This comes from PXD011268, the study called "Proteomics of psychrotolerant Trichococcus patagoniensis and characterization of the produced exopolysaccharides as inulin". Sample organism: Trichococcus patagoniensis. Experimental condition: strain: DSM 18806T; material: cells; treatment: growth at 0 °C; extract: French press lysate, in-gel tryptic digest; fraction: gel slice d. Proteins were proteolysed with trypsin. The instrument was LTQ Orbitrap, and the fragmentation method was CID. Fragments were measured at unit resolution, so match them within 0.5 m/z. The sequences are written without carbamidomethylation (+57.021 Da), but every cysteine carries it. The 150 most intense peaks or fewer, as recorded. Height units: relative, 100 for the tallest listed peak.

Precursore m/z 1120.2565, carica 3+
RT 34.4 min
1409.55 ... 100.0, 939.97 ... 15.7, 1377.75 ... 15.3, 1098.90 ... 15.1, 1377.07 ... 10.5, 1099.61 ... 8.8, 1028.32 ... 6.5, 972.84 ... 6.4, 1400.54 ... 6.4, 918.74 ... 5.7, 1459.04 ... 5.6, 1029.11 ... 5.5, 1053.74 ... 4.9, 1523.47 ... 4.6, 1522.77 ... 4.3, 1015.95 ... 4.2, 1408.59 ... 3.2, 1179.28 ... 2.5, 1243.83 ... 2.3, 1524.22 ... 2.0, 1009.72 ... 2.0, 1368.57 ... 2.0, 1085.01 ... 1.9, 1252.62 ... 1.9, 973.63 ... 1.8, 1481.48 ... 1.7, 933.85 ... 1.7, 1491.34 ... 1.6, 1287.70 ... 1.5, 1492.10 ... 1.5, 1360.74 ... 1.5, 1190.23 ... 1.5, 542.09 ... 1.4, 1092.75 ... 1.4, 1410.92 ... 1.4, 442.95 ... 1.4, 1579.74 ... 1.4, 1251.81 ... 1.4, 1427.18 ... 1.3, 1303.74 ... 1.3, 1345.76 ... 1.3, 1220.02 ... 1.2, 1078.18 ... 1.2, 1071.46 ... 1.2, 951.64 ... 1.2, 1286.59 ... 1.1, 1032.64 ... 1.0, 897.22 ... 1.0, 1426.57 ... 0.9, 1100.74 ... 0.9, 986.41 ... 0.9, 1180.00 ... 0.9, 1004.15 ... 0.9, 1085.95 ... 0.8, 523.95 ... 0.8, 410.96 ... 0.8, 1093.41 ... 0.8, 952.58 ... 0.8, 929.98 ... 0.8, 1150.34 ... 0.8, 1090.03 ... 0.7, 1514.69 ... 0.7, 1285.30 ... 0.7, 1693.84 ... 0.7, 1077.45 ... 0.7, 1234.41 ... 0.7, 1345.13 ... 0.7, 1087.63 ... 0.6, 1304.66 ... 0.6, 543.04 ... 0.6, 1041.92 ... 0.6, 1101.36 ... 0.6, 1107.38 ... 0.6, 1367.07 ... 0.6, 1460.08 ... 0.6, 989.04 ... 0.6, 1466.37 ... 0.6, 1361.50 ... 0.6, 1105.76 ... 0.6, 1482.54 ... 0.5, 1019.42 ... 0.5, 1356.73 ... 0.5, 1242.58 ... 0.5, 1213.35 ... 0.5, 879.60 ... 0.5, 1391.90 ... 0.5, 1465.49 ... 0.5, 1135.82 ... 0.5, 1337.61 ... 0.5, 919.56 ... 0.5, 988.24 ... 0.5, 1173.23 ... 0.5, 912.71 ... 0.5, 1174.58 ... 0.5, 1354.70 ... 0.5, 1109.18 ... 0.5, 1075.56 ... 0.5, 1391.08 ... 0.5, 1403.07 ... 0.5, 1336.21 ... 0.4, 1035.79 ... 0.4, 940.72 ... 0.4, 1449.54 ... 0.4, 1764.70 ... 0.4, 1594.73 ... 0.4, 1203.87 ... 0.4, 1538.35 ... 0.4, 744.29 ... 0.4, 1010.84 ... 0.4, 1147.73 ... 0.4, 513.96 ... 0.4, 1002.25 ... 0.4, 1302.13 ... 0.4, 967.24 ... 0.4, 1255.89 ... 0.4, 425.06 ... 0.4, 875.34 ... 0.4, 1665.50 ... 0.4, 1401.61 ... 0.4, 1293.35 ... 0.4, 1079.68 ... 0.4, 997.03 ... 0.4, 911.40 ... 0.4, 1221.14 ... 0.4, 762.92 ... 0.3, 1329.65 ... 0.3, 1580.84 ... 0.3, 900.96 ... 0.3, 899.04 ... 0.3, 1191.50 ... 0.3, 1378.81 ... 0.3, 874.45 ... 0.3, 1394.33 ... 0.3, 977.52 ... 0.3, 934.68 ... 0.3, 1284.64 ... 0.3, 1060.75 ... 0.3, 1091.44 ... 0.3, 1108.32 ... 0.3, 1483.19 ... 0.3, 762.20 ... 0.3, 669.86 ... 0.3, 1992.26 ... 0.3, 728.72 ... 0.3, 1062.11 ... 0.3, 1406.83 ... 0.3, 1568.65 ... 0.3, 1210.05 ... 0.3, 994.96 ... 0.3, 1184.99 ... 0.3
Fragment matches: 939.97 [b_17++ or y_26+++]; 1028.32 [y_19++]; 1053.74 [y_29+++]; 1179.28 [y_22++]; 1243.83 [y_23++]; 1409.55 [y_26++]; 1522.77 [b_28++]
Suggested sequence: SLIEVPM[Oxidation]SESTIPHKVIGSFCGGNVM[Oxidation]LKPAK - very strong
Formula: C147H244N38O45S3; Calculated mass: 3357.7135 Da; Precursor mass error: +10.2 ppm; Share of listed intensity explained: 43%; Bonds covered: 6 of 30; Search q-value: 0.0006; From protein: Small ribosomal subunit protein uS5 (rpsE, A0A2T5IP79); Position in protein: 70-100; Taxon: Trichococcus patagoniensis; Measured neutral mass: 3357.748 Da; Stretches of unproven order: S1-L2, I3-V5, P6-S8, S10-I12, P13-K28, P29-K31